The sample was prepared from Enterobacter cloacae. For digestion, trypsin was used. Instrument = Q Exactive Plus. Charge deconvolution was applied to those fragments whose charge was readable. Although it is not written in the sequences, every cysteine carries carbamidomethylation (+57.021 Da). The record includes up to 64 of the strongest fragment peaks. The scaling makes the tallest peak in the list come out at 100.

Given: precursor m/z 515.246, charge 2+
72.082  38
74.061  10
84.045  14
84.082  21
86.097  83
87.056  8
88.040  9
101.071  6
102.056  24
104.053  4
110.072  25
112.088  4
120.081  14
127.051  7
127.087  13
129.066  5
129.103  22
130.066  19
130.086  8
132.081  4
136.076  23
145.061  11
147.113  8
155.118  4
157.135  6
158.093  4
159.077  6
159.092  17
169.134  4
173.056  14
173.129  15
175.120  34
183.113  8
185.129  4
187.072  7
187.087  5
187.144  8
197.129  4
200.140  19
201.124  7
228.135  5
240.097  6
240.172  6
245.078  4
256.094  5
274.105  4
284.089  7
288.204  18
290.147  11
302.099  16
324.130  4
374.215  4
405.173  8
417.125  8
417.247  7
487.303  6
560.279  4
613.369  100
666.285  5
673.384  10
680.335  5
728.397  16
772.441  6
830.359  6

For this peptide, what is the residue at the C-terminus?
It is arginine (R).

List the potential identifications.
N(deam)GEDPVEIR
Confidence: secure

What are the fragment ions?
175.120 [y1]; 288.204 [y2]; 417.247 [y3]; 613.369 [y5]; 728.397 [y6]; 173.056 [b2]; 302.099 [b3]; 417.125 [b4]; 158.093 [y1-NH3]; 284.089 [b3-H2O]; 88.040 [a1]; 145.061 [a2]; 274.105 [a3]; 159.077 [int. GE-CO]; 169.134 [int. PV-CO]; 187.072 [int. GE]; 197.129 [int. PV]; 245.078 [int. ED]; 72.082 [imm(V)]; 84.045 [imm(E-H2O)]; 86.097 [imm(L/I)]; 102.056 [imm(E)]; 112.088 [imm(R-NH3)]

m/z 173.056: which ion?
The m/z 173.056 peak is b2, meaning the first 2 residues (NG), charge 1+.

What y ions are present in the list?
y1, y2, y3, y5 and y6.

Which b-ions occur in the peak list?
b2, b3 and b4.